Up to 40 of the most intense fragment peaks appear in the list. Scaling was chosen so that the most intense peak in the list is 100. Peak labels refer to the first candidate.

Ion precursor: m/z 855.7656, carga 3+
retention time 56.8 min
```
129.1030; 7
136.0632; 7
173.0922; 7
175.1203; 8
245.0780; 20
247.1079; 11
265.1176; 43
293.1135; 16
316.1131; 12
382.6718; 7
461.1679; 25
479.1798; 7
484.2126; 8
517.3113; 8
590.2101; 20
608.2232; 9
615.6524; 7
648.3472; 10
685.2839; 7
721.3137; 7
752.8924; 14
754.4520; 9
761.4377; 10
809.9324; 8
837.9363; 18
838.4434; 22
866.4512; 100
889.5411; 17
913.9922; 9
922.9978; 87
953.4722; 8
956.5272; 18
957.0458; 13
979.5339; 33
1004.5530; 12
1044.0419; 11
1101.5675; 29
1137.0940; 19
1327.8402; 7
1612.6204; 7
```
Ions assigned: y1 175.1203, internal DE 245.0780, a2 265.1176, b2 293.1135, internal ADE 316.1131, b4-H2O 461.1679, b4 479.1798, y4 517.3113, b5-H2O 590.2101, b5 608.2232, y5 648.3472, b6 721.3137, y12(2+) 752.8924, y6 761.4377, y14(2+) 837.9363, y14(2+) isotope 838.4434, y15(2+) 866.4512, y7 889.5411, y16-H2O(2+) 913.9922, y16(2+) 922.9978, y17(2+) 979.5339, y8 1004.5530, y18(2+) 1044.0419, y19(2+) 1101.5675, y20(2+) 1137.0940
Peptide matches:
  EYADEILGGLEEELDKIMTQIR (0.99)
Elemental formula: C111H181N27O40S | Monoisotopic mass: 2564.2680 Da | Mass error: +2.7 ppm | Explained intensity: 81% | Bond coverage: 14 of 21 | From protein: ATPase (SAMN02745219_02880, A0A1M6KGH9) | Protein positions: 117-138

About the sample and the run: Sample details: organism: Desulfofundulus kuznetsovii; strain: TPOSR; material: cells; genotype: wild type; treatment: electron donor: butanol; dose: 5 mM; medium: sulfate basal medium with cobalt and vitamin B12; time: mid-exponential phase; setting: 55 °C. Proteins were proteolysed with trypsin. Run on Orbitrap Exploris 480, fragmented with HCD.